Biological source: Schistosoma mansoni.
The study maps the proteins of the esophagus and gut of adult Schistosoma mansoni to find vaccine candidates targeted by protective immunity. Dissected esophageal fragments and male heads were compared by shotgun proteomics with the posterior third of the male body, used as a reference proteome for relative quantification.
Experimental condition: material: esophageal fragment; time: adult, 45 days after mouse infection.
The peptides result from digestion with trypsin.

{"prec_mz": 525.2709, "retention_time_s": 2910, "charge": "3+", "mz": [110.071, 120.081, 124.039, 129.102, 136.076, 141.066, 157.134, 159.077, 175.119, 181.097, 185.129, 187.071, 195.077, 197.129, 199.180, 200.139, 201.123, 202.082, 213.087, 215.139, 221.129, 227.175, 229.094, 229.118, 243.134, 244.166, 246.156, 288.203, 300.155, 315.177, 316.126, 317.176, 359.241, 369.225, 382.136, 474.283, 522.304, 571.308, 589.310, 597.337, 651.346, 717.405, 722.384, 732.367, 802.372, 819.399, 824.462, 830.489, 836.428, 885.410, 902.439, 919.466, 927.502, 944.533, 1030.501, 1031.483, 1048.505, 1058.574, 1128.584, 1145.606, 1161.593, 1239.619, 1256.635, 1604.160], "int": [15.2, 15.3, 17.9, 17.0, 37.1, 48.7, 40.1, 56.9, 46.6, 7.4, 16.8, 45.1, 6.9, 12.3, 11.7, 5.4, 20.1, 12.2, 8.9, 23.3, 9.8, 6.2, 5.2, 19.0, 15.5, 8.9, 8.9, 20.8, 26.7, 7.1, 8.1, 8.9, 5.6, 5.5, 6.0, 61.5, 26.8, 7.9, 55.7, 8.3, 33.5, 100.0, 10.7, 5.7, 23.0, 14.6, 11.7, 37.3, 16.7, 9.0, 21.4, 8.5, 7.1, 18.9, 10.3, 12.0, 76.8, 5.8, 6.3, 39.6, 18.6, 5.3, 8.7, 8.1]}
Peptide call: GELESNNIKDWIR
Estimated probability: 0.99
Mods: none
Calculated mass: 1572.7896 Da
Bond coverage: 11 of 12
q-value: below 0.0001
Neutral mass: 1572.791 Da
Order not shown by the fragments: G1-E2
Explained peaks: 175.12 = y1, 288.20 = y2, 474.28 = y3, 589.31 = y4, 717.41 = y5, 830.49 = y6, 944.53 = y7, 1058.57 = y8, 1145.61 = y9, 187.07 = b2, 300.16 = b3, 927.50 = y7-NH3, 1128.58 = y9-NH3, 1256.64 = y10-H2O, 159.08 = a2, 202.08 = int. SN, 215.14 = int. EL-CO, 229.09 = int. NN, 243.13 = int. EL, 316.13 = int. SNN